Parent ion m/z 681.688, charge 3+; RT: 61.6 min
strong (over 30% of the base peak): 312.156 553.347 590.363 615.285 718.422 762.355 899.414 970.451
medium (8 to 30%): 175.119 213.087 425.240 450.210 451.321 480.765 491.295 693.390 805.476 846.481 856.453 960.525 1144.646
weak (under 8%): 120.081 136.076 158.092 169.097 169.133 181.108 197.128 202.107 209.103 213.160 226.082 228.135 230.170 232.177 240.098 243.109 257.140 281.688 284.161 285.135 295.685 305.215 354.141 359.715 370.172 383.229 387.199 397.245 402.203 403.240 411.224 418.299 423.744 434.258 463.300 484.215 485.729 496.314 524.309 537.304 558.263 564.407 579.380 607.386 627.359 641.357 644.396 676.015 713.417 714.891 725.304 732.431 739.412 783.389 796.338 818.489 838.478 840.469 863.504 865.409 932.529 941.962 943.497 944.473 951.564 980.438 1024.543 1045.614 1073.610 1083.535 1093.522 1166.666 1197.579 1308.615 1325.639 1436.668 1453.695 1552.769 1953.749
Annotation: 175.119 -> y1 +R, 387.199 -> y3 +PD, 558.263 -> y5 +GN, 615.285 -> y6 +G, 762.355 -> y7 +F, 899.414 -> y8 +H, 450.210 -> y8^2, 970.451 -> y9 +A, 485.729 -> y9^2, 1083.535 -> y10 +I, 1197.579 -> y11 +N, 1325.639 -> y12 +Q, 1453.695 -> y13 +Q, 1552.769 -> y14 +V, 491.295 -> b1 +(tmtpro)-W, 590.363 -> b2 +V, 718.422 -> b3 +Q, 846.481 -> b4 +Q, 960.525 -> b5 +N, 1073.610 -> b6 +I, 1144.646 -> b7 +A, 641.357 -> b8^2 +H, 714.891 -> b9^2 +F, 158.092 -> y1-NH3, 370.172 -> y3-NH3, 484.215 -> y4-NH3, 1308.615 -> y12-NH3, 1436.668 -> y13-NH3, 943.497 -> b5-NH3, 463.300 -> a1, 818.489 -> a4, 932.529 -> a5, 1045.614 -> a6, 676.015 -> prec-NH3^3, 181.108 -> int(AH-CO), 209.103 -> int(AH), 213.087 -> int(PD), 228.135 -> int(VQ), 243.109 -> int(QN), 257.140 -> int(HF-CO), 285.135 -> int(HF), 120.081 -> immonium F, 305.215 -> tag ion
Matches:
#1 (tmtpro)-WVQQNIAHFGGNPDR | confident
Modifications: a TMTpro tag on the N-terminus
Molecular formula: C85[13C]7H136N26[15N]2O25
Theoretical neutral mass: 2042.0407 Da
Explained intensity: 55%
Bonds covered: 12 of 14
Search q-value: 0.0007
Residues whose order the peaks leave open: G11-N12, P13-D14

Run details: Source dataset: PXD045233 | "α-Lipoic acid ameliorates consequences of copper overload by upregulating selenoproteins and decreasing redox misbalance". Organism: Mus musculus. Cleaved with trypsin. Fragmentation: HCD.